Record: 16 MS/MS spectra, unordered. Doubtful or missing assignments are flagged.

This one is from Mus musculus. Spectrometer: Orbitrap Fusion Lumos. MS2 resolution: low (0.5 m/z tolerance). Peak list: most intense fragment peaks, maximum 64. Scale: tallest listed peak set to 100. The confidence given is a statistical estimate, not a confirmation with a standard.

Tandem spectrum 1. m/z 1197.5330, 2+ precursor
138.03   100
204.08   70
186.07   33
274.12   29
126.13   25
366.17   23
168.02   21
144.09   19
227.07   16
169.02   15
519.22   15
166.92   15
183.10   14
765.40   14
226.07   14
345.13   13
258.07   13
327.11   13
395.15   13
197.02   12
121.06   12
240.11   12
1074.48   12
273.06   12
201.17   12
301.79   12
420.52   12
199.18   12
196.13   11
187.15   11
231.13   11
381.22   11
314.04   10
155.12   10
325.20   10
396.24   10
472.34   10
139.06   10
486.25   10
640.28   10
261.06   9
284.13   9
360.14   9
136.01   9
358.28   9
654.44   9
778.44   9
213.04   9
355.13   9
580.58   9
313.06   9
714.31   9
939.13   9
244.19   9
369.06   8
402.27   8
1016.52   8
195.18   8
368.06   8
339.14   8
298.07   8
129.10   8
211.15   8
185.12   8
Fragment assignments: none made
Sequence: no confident match

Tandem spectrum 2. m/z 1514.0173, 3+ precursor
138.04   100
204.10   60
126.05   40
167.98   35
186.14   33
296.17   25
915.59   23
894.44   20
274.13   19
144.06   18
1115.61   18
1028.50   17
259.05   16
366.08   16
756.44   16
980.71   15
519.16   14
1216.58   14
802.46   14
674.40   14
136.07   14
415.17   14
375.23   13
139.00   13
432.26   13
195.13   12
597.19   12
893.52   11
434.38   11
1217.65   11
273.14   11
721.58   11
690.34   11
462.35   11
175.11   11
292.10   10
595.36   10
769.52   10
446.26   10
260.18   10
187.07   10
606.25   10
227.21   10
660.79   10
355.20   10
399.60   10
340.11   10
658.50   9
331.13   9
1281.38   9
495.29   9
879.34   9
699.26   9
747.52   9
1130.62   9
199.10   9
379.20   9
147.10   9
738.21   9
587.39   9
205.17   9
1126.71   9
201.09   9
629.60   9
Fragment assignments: none made
Sequence: no peptide assigned

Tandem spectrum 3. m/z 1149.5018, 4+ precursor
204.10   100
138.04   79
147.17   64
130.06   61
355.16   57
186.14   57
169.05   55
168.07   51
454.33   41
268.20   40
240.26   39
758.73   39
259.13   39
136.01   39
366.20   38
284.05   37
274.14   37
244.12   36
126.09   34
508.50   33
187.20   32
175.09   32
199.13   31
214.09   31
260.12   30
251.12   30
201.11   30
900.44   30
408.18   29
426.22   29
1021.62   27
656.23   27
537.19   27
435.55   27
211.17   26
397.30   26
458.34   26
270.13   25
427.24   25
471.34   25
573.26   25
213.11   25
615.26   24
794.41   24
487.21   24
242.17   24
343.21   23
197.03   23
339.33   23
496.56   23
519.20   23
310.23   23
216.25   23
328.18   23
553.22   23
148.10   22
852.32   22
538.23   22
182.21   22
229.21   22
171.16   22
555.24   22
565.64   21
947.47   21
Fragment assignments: none made
Sequence: unidentified

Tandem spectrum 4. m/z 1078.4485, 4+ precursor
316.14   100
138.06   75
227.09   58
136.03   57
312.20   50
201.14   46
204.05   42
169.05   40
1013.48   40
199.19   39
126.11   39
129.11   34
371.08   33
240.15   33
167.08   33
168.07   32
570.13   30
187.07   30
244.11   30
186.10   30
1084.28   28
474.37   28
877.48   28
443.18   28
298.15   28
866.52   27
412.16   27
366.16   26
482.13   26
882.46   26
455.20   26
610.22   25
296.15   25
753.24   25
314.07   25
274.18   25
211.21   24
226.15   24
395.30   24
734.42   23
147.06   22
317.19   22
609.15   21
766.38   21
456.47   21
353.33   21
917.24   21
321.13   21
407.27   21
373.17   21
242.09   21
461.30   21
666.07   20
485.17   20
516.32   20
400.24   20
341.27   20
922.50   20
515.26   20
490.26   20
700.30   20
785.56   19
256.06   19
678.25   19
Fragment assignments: none made
Sequence: none found

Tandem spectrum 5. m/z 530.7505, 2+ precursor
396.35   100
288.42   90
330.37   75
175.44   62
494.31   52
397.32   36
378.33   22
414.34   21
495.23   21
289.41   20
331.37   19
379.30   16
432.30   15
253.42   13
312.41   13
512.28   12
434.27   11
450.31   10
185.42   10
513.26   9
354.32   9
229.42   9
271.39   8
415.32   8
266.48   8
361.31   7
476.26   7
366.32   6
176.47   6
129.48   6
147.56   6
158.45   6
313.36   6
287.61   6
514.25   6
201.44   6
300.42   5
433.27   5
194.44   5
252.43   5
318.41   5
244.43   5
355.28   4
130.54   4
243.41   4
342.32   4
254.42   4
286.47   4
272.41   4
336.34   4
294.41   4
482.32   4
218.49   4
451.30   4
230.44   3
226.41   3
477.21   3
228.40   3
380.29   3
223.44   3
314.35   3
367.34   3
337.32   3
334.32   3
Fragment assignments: y1 +R (175.44), y2 +L (288.42), y4 +SH (512.28), y2-NH3 (271.39)
Sequence: (+42.01)-NPS(+79.97)KSHLR
Confidence in the match: 0.90
Formula: C41H70N15O16P
Source protein: La-related protein 4B (Larp4b, Q6A0A2)
Location: 414-421

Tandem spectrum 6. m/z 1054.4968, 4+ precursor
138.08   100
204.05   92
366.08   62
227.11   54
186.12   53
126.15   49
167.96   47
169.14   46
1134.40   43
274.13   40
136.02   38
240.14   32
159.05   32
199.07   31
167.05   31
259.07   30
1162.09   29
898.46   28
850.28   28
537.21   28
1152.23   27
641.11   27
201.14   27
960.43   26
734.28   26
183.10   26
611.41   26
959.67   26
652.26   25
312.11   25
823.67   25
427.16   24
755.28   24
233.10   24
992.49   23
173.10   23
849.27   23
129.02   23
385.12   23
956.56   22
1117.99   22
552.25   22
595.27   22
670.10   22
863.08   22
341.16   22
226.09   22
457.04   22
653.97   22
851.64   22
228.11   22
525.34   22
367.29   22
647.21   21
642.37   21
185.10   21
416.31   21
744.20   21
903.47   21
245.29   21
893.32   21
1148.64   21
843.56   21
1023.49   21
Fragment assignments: none made
Sequence: unidentified

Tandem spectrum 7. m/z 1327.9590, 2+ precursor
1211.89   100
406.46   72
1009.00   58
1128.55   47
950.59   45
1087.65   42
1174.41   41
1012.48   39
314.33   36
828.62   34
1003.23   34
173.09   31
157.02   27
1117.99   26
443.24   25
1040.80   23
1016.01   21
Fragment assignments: none made
Sequence: no peptide assigned

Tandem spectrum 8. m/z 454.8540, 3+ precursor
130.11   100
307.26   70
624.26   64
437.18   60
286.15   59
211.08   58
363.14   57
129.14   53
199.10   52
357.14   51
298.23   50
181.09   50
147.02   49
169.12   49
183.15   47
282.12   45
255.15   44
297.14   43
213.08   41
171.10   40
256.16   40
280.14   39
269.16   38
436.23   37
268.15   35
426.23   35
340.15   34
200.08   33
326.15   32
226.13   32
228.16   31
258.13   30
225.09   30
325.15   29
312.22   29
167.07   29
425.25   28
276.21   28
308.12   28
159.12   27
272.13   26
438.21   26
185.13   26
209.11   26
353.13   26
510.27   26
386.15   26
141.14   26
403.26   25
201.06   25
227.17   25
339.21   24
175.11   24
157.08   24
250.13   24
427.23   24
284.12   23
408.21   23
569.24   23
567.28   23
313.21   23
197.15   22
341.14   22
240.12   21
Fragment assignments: y1 +R (175.11), y2 +T (276.21), b2 +ER (286.15), b3 +A (357.14), y1-H2O (157.08), b3-H2O (339.21), b4-H3PO4 (426.23), a2 (258.13), y5(2+) or b8(3+) (363.14)
Sequence: ERAS(+79.97)DT(+79.97)K(+42.01)PTR
Confidence in the match: 0.60
Runners-up: ERASDT(+79.97)K(+42.01)PT(+79.97)R (0.20); ERAS(+79.97)DTK(+42.01)PT(+79.97)R (0.15)
These differ only in where the modification sits.
Source protein: THO complex subunit 1 (Thoc1, Q8R3N6)
Location: 402-411

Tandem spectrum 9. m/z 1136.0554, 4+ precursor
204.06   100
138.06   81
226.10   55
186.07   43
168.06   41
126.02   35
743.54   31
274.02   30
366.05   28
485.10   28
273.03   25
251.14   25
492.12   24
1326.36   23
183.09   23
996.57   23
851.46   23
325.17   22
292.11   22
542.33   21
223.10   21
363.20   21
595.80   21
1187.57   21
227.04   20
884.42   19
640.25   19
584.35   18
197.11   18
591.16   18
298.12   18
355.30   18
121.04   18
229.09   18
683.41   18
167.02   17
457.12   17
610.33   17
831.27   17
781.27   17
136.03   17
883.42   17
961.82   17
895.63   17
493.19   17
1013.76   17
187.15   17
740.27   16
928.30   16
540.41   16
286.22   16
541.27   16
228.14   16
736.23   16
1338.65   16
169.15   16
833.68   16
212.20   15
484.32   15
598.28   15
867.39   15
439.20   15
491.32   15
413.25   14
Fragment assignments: none made
Sequence: no reliable match

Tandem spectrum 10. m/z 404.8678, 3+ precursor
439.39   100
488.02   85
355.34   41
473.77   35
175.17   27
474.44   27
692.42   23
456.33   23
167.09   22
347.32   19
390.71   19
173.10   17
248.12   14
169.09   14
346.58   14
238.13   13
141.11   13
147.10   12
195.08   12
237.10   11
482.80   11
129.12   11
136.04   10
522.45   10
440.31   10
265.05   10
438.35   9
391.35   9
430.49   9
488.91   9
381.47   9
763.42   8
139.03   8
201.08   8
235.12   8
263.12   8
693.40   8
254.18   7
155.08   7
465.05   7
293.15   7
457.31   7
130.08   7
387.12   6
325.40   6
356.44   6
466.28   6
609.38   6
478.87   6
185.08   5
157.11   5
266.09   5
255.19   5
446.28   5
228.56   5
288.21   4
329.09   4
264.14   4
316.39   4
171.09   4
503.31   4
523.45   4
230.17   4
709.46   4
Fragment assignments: none made
Sequence: no peptide assigned

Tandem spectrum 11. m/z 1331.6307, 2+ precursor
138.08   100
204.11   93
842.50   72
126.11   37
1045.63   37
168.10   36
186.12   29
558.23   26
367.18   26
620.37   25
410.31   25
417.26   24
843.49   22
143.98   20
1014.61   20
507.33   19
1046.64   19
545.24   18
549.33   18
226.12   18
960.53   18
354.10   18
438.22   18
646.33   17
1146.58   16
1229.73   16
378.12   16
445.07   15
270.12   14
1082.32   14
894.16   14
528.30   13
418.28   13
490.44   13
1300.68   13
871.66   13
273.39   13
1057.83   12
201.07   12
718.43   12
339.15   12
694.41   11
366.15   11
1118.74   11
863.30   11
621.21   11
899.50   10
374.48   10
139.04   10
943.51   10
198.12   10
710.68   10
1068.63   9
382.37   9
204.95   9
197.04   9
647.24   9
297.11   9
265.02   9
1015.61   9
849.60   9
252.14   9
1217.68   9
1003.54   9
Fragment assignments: none made
Sequence: not identified

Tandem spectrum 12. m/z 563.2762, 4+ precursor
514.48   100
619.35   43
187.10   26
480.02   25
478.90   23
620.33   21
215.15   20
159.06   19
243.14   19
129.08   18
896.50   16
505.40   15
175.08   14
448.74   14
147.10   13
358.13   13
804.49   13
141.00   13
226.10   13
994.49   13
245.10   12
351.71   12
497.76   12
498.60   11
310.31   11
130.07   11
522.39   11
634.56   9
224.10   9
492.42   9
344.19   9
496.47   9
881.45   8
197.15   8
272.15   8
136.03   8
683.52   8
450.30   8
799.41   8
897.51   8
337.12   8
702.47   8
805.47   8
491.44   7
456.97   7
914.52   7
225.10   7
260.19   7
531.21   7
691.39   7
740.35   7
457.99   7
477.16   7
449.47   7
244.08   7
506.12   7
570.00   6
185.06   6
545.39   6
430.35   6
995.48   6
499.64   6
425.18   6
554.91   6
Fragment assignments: y1 +R (175.08), y3 +LH (425.18), y4 +P (522.39), y5 +P (619.35), y5(2+) (310.31), y8 +PPT(+79.97) (994.49), y8(2+) (497.76), y11(2+) +ENK (683.52), y13(2+) +EL (804.49), b2 +GE (187.10), y6-H3PO4 (702.47), y6-H3PO4(2+) (351.71), y7-H3PO4 (799.41), y8-H3PO4 (896.50), y11-H3PO4(2+) (634.56), a2 (159.06), a3 (272.15), y5 13C (620.33), y8 13C (995.48)
Sequence: GELEDVELENKPPT(+79.97)PPLHR
Confidence in the match: 0.90
Formula: C95H153N26O35P

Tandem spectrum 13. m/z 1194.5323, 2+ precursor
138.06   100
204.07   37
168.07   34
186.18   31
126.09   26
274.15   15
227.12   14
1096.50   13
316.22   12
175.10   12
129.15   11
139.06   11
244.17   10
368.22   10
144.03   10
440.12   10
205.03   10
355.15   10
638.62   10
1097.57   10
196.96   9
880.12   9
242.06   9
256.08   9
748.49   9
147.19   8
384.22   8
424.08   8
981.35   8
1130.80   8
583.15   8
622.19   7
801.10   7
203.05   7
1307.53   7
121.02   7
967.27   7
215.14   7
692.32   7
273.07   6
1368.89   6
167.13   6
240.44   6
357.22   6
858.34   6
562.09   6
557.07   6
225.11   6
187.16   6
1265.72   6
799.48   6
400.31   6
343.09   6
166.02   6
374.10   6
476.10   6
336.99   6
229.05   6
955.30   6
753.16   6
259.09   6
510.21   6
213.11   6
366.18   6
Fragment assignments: none made
Sequence: none found

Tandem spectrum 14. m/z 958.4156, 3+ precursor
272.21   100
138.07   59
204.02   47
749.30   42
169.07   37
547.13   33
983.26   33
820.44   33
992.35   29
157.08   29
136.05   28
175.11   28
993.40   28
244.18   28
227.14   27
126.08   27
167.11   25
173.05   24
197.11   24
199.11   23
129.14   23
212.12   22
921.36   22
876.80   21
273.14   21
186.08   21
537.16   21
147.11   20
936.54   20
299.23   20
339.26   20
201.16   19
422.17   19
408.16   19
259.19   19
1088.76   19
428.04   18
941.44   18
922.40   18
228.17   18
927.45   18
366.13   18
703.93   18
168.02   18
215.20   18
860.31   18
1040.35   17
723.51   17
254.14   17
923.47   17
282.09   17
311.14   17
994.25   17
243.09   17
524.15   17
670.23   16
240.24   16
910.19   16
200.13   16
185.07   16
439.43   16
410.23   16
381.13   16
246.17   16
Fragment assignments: none made
Sequence: no peptide assigned

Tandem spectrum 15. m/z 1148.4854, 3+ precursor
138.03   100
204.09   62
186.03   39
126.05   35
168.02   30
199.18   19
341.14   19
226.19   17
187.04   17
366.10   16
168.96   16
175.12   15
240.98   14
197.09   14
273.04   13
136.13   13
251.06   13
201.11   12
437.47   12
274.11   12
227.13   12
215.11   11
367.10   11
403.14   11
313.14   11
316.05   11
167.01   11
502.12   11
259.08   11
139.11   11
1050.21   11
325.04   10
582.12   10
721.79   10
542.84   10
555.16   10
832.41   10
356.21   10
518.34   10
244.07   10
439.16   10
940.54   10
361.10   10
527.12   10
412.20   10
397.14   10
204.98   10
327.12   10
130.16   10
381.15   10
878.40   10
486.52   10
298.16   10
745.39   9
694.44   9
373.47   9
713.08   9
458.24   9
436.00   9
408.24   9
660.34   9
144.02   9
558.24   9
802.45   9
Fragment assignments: none made
Sequence: not identified

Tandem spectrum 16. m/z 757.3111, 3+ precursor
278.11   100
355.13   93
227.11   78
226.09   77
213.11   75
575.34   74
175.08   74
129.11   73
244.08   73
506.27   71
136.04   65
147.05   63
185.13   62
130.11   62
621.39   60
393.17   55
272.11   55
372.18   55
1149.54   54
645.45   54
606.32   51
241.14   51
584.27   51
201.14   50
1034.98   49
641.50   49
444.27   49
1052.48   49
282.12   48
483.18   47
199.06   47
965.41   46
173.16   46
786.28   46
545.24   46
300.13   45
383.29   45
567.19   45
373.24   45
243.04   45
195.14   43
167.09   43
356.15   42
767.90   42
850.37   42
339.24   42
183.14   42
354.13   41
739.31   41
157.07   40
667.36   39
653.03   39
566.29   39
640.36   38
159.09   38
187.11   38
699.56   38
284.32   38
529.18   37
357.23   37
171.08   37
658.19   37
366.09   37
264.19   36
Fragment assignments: y1 +K (147.05), y2 +M (278.11), y3 +D (393.17), y4 +L (506.27), y5 +D (621.39), y7 +TQ (850.37), y8 +D (965.41), y9 +S (1052.48), y10 +P (1149.54), y10(2+) (575.34), b2 +(-18.01)-EE (241.14), b3 +N (355.13), b4 +Q (483.18), b5 +T (584.27), y1-H2O (129.11), a2 (213.11)
Sequence: (-18.01)-EENQTGPTTT(+79.97)PSDTQDLDMK
Confidence in the match: 0.65
Runners-up: (-18.01)-EENQTGPTT(+79.97)TPSDTQDLDMK (0.20); (-18.01)-EENQTGPT(+79.97)TTPSDTQDLDMK (0.15)
These differ only in where the modification sits.
Source protein: Paralemmin-1 (Palm, Q9Z0P4)
Location: 354-373